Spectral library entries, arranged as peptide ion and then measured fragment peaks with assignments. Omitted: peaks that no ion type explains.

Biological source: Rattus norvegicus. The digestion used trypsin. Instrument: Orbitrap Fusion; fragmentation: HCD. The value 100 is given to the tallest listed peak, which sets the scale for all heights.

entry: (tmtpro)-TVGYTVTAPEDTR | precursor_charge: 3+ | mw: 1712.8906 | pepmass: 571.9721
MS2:
[136.076, 69] "imm. Y"
[158.093, 10] "y1-NH3"
[173.129, 13] "int TV-CO"
[175.119, 28] "y1"
[183.113, 8] "int TV-H2O"
[201.124, 4] "int TV"
[227.103, 7] "int PE"
[259.141, 4] "y2-NH3"
[276.167, 100] "y2"
[305.215, 27] "cleaved tag"
[309.148, 10] "y5++"
[342.130, 8] "int PED"
[391.194, 11] "y3"
[406.263, 24] "b1"
[487.321, 3] "b2-H2O"
[505.332, 26] "b2"
[520.237, 4] "y4"
[562.353, 74] "b3"
[600.264, 9] "y5-NH3"
[617.290, 31] "y5"
[688.327, 13] "y6"
[697.422, 16] "a4"
[725.416, 39] "b4"
[789.375, 34] "y7"
[808.453, 21] "b5-H2O"
[826.465, 18] "b5"
[888.443, 4] "y8"
Reliability: 0.99

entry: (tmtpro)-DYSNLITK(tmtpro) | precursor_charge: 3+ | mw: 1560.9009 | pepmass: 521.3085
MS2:
[136.076, 23] "imm. Y"
[305.215, 11] "cleaved tag"
[420.242, 51] "b1"
[451.321, 48] "y1"
[552.368, 78] "y2"
[583.306, 11] "b2"
[652.327, 25] "b3-H2O"
[665.453, 8] "y3"
[670.337, 36] "b3"
[756.386, 36] "a4"
[766.370, 20] "b4-H2O"
[784.381, 100] "b4"
[869.469, 6] "a5"
[897.465, 11] "b5"
Reliability: 0.99

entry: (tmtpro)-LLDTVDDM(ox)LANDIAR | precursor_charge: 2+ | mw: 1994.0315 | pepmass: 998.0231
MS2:
[175.119, 49] "y1"
[246.157, 10] "y2"
[301.114, 9] "int AND"
[305.215, 57] "cleaved tag"
[359.240, 100] "y3"
[390.304, 46] "a1"
[418.299, 91] "b1"
[457.241, 8] "y4-NH3"
[531.383, 27] "b2"
[571.285, 8] "y5-NH3"
[646.409, 33] "b3"
[659.347, 8] "y6"
[747.457, 14] "b4"
[772.430, 14] "y7"
[846.524, 11] "b5"
[855.467, 54] "y8-CH4SO"
[961.552, 10] "b6"
[970.495, 31] "y9-CH4SO"
[1076.576, 20] "b7"
[1285.637, 19] "y12-CH4SO"
Reliability: 0.99

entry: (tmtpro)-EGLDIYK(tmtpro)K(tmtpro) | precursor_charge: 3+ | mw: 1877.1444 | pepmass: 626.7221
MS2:
[136.076, 17] "imm. Y"
[305.215, 70] "cleaved tag"
[406.262, 17] "a1"
[434.257, 40] "b1"
[451.320, 100] "y1"
[491.278, 19] "b2"
[576.367, 12] "a3"
[580.388, 27] "y4++"
[604.362, 19] "b3"
[719.389, 96] "b4"
[722.954, 13] "y7++"
[832.473, 25] "b5"
[995.537, 17] "b6"
Reliability: 0.99